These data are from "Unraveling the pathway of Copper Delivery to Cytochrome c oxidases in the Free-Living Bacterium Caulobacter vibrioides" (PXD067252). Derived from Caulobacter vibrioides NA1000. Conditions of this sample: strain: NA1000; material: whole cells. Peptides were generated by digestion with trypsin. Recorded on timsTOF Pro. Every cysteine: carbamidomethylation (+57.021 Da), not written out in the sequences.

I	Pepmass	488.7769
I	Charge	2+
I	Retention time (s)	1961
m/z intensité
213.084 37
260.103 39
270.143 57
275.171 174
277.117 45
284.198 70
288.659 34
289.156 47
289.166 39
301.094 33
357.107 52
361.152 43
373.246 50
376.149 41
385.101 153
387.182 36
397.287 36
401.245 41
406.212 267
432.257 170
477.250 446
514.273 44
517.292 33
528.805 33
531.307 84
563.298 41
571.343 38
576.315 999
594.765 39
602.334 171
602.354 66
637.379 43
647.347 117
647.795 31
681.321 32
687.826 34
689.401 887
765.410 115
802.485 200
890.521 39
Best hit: SSLIVAMGAK - almost certain, 99%
Molecular formula: C42H77N11O13S | Theoretical neutral mass: 975.5423 Da | Intensity explained: 66% | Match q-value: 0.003 | From protein: Phosphonates-binding protein (CCNA_00367, A0A0H3C4D8) | Taxon: Caulobacter vibrioides | Specificity: one end was not made by the enzyme
Matched peaks: 576.32 (y6), 689.40 (y7), 477.25 (y5), 406.21 (y4), 802.49 (y8), 275.17 (y3), 284.20 (int. IVA), 270.14 (b3-H2O), 373.25 (a4), 401.25 (b4), 571.34 (b6), 288.66 (y6++)